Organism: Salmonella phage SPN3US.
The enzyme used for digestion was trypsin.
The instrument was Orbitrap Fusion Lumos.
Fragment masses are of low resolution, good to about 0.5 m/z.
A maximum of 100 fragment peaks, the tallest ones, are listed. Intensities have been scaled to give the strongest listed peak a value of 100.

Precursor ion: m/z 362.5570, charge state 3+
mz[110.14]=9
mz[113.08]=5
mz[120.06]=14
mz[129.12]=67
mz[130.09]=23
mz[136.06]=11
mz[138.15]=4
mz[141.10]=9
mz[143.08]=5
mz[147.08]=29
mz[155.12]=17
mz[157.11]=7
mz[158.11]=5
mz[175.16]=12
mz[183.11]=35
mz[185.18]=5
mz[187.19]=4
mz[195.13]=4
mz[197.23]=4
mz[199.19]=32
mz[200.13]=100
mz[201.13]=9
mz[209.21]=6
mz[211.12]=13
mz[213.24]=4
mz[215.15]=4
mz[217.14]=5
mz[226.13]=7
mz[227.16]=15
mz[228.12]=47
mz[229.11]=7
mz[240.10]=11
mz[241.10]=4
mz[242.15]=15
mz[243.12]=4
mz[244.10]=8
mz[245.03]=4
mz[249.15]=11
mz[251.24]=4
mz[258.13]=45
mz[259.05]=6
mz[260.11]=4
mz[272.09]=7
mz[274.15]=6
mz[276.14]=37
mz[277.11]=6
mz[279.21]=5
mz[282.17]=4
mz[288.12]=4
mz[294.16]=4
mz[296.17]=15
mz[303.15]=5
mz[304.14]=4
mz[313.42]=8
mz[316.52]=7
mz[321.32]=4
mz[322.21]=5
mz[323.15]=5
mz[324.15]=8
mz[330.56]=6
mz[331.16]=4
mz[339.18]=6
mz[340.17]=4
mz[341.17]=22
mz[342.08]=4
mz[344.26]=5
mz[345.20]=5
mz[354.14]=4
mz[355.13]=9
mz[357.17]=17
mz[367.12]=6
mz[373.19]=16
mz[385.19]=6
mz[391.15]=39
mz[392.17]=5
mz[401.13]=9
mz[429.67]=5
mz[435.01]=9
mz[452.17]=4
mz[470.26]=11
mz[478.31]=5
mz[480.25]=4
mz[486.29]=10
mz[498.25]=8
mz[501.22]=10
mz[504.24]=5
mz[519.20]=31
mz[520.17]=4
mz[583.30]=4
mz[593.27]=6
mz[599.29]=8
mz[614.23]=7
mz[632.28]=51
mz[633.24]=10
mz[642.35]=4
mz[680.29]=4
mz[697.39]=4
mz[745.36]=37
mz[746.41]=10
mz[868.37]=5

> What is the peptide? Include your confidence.
INLILKDEK (confidence 99%)

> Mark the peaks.
200.13  a2
129.12  y1-H2O
632.28  y5
228.12  b2
258.13  y2-H2O
391.15  y3
276.14  y2
745.36  y6
519.20  y4
147.08  y1
341.17  b3
373.19  y6(2+) or y3-H2O
249.15  y6(3+)
470.26  b8(2+)
501.22  y4-H2O
633.24  y5 13C
746.41  y6 13C
392.17  y3 13C
520.17  y4 13C

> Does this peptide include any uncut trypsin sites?
After K6; 1 in total.

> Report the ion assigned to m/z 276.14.
The signal at m/z 276.14 is annotated y2: the last 2 residues (EK), charge 1+.

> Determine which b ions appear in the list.
b2, b3 and b8.